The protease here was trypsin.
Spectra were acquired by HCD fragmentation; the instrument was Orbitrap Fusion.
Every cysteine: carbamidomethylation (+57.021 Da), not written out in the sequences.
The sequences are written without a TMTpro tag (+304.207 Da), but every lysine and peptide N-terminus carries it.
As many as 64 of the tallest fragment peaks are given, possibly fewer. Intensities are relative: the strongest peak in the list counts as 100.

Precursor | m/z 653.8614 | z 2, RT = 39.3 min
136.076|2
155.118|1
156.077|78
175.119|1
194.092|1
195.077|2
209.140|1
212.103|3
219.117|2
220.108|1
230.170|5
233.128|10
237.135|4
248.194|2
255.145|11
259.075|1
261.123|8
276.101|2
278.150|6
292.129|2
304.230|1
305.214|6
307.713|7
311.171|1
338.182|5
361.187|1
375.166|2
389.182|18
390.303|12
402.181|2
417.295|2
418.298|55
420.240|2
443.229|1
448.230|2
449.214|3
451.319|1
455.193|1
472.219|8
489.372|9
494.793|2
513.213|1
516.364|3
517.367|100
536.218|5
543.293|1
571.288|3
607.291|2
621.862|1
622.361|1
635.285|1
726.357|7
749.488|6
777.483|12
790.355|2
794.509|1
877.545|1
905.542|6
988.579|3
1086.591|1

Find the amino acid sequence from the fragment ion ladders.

From precursor m/z 653.8614 and charge 2+, the neutral mass comes to 1305.708 Da.

y ions read from the C-terminal end; the starting point is water plus a proton (19.018):
y1 156.077: +137.059 = H
y2 255.145: +99.068 = V
y3 402.181: +147.036 = M(+15.99)
y(n) 790.355: +388.174 = an open gap
From the last y ion up to MH+: 516.36 = tentatively L/I + V, after taking off the terminal +304.21, order unknown

The b ladder begins at 1.007 (a proton) and is read from the N-terminus:
b1 418.298: +417.291 = L/I with the terminal +304.21
b2 517.367: +99.069 = V
b4 777.483: +260.116 = tentatively L/I + M(+15.99), or P + Y, order unknown
b5 905.542: +128.059 = Q
Spacing between the final b ion and MH+ minus water: 383.16 = an open gap

Reading, N- to C-terminus: LV(260.116 Da)QM[Oxidation]VH (unresolved stretches are given as masses). Mass does not tell L from I, so L stands for either.

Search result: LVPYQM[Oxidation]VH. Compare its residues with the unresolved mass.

260.116: PY, 260.116 by calculation
Its calculated mass is 1305.708 Da, and the precursor gives 1305.708.

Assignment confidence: almost certain, 99%
Annotation: 136.076 (imm. Y); 156.077 (y1+); 233.128 (int PY-CO); 237.135 (y2-H2O+); 255.145 (y2+); 261.123 (int PY); 276.101 (int QM[Oxidation]); 292.129 (int YQ); 305.214 (whole tag); 338.182 (y3-CH4SO+); 389.182 (int PYQ); 390.303 (a1+); 402.181 (y3+); 418.298 (b1+); 489.372 (a2+); 513.213 (y4-NH3+); 517.367 (b2+); 536.218 (int PYQM[Oxidation]); 621.862 (precursor-CH4SO++); 622.361 (precursor-CH4SO++ 13C); 635.285 (int PYQM[Oxidation]V); 726.357 (y6-CH4SO+); 749.488 (a4+); 777.483 (b4+); 790.355 (y6+); 877.545 (a5+); 905.542 (b5+); 988.579 (b6-CH4SO+)